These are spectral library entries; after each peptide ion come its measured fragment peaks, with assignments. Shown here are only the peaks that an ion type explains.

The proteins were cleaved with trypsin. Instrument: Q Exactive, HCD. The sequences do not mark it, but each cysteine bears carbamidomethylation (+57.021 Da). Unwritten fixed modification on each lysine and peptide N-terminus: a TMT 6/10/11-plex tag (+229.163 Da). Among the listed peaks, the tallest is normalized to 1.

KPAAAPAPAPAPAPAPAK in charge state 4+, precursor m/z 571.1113
{141.104, 0.53} (internal PA-CO)
{169.099, 0.59} (internal PA)
{230.173, 0.23} (tag ion)
{240.137, 0.06} (internal PAA)
{266.153, 0.21} (internal PAP)
{272.689, 0.38} (y3²⁺)
{294.222, 0.02} (b1²⁺)
{308.209, 0.03} (y4²⁺)
{311.174, 0.01} (internal PAAA)
{337.190, 0.23} (internal APAP)
{356.735, 0.05} (y5²⁺)
{376.279, 0.23} (y1)
{378.267, 0.02} (b3²⁺)
{392.254, 0.01} (y6²⁺)
{408.229, 0.02} (internal PAAAP)
{413.784, 0.13} (b4²⁺)
{447.317, 0.22} (y2)
{449.304, 0.50} (b5²⁺)
{497.831, 0.11} (b6²⁺)
{505.283, 0.02} (internal PAPAPA)
{526.358, 0.02} (y3-H2O)
{533.350, 1.00} (b7²⁺)
{544.371, 0.72} (y3)
{559.440, 0.02} (a1)
{581.877, 0.06} (b8²⁺)
{587.434, 0.22} (b1)
{615.410, 0.12} (y4)
{617.395, 0.66} (b9²⁺)
{665.921, 0.02} (b10²⁺)
{701.440, 0.09} (b11²⁺)
{712.463, 0.25} (y5)
{755.523, 0.03} (b3)
{783.497, 0.03} (y6)
{798.565, 0.03} (a4)
{826.566, 0.08} (b4)
{869.604, 0.04} (a5)
{880.553, 0.05} (y7)
{897.601, 0.22} (b5)
{1037.691, 0.04} (a7)
{1065.695, 0.16} (b7)
{1233.775, 0.05} (b9)
Certainty: 0.99